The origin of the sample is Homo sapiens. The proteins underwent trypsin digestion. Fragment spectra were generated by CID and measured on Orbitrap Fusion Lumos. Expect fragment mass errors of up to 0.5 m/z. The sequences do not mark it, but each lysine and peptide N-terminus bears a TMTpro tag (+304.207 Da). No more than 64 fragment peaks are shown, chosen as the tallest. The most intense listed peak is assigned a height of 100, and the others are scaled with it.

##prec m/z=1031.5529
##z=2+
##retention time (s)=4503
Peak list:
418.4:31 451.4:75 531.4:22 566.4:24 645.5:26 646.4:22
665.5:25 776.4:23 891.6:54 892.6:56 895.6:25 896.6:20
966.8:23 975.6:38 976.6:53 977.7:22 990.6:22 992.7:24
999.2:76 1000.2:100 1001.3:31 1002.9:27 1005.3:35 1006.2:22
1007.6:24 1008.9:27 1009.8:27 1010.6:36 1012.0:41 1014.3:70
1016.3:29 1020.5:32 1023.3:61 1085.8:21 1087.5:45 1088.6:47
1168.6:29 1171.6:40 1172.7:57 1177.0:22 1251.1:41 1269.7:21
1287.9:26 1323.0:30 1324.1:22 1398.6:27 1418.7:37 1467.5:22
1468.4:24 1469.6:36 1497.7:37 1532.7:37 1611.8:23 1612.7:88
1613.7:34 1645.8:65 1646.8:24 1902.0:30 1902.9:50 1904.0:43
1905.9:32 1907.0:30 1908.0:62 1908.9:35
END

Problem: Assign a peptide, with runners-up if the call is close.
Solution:
#1 ILNMDFETEVDK, near certain

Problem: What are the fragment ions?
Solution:
y1 451.4
b5 891.6
y7 1171.6
b6-H2O 1020.5
b1 418.4
b3 645.5
y3 665.5
y5 895.6
y2 566.4
y6-NH3 1007.6
b4 776.4
b11 1611.8
b2 531.4
y8-NH3 1269.7

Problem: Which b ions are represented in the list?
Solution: b1, b2, b3, b4, b5 and b11.

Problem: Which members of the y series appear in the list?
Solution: y1, y2, y3, y5 and y7.

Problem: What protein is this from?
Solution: Probable ATP-dependent RNA helicase DDX47 (DDX47, Q9H0S4), residues 179 to 190.